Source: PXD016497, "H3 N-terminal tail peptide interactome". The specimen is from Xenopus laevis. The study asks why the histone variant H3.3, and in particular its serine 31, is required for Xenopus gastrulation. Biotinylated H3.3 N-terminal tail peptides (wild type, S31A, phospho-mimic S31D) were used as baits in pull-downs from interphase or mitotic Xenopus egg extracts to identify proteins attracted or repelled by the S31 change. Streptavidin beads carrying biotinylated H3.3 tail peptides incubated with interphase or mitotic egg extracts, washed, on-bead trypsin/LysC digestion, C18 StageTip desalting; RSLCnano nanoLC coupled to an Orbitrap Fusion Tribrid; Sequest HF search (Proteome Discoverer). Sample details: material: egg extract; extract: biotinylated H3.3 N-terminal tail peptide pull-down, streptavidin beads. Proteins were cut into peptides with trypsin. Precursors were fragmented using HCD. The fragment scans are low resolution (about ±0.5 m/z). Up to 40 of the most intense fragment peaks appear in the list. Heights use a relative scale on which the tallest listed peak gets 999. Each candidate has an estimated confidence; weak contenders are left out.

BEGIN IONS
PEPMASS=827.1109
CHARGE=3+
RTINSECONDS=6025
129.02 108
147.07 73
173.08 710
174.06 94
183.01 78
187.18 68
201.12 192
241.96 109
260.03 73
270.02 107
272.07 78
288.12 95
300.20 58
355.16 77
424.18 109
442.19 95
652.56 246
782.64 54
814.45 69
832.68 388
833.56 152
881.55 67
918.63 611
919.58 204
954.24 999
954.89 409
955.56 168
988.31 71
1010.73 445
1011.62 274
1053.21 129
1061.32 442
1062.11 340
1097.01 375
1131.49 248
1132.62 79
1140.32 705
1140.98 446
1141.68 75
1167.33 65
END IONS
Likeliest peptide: SLSATIAGDTSGDYRRLLLAITGQ
ID confidence: good
Not ruled out: none in contention
Mods: none; Share of listed intensity explained: 72%; Bond coverage: 10 of 23; Protein's organism: Xenopus laevis; Neutral mass: 2478.311 Da; Order taken from the database: S1-L2, G8-D9, T10-D13, R15-G23
Fragment assignments: 954.24 = y18²⁺, 173.08 = a2, 1140.32 = y22²⁺, 918.63 = y17²⁺, 1140.98 = y10, 1010.73 = y19²⁺, 1061.32 = y20²⁺, 832.68 = y15²⁺, 1097.01 = y21²⁺, 1131.49 = y22-H2O²⁺ or y22-NH3²⁺, 652.56 = y11²⁺, 201.12 = b2, 129.02 = y1-H2O, 270.02 = b3-H2O, 288.12 = b3, 442.19 = b5-H2O, 183.01 = b2-H2O, 147.07 = y1, 260.03 = a3, 187.18 = y2-NH3, 1167.33 = b23²⁺